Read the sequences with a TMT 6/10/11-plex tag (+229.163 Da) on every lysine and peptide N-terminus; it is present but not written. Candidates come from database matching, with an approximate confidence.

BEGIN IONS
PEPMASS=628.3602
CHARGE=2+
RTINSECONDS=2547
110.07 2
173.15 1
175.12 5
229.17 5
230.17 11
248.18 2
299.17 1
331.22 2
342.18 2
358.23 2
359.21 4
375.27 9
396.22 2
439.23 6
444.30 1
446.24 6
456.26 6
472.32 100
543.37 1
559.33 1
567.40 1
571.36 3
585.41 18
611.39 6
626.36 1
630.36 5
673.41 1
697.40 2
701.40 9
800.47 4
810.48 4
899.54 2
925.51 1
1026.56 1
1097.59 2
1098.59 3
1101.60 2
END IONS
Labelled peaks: [(175.12, "y1"), (230.17, "intact tag"), (331.22, "b1"), (342.18, "y3-NH3"), (439.23, "y4-NH3"), (446.24, "b2"), (456.26, "y4"), (559.33, "b3"), (626.36, "y6"), (630.36, "b4"), (673.41, "a5"), (697.40, "y7"), (701.40, "b5"), (800.47, "b6"), (810.48, "y8"), (925.51, "y9")]
First choice: TDLAAVPPSR
Assignment confidence: almost certain, 99%
Molecular formula: C52[13C]4H95N14[15N]O17
Calculated mass: 1254.7135 Da
Intensity explained: 28%
Bonds covered: 7 of 9
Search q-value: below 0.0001
Protein: Isovaleryl-CoA dehydrogenase, mitochondrial (IVD, A0A5F5PP93)
Protein positions: 214-223
Taxon: Equus caballus
Observed mass: 1254.706 Da
Order taken from the database: P7-S9

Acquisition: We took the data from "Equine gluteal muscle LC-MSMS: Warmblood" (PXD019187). The sample material stems from Equus caballus. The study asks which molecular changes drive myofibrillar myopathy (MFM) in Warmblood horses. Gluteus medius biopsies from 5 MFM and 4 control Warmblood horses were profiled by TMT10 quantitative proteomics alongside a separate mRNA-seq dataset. Conditions of this sample: strain: Warmblood; material: gluteus medius muscle; mixed groups: myofibrillar myopathy and control horses in one TMT10 set; extract: RIPA buffer protein extract, tryptic peptides. Enzymatic digestion was performed using trypsin. Which instrument? Q Exactive HF.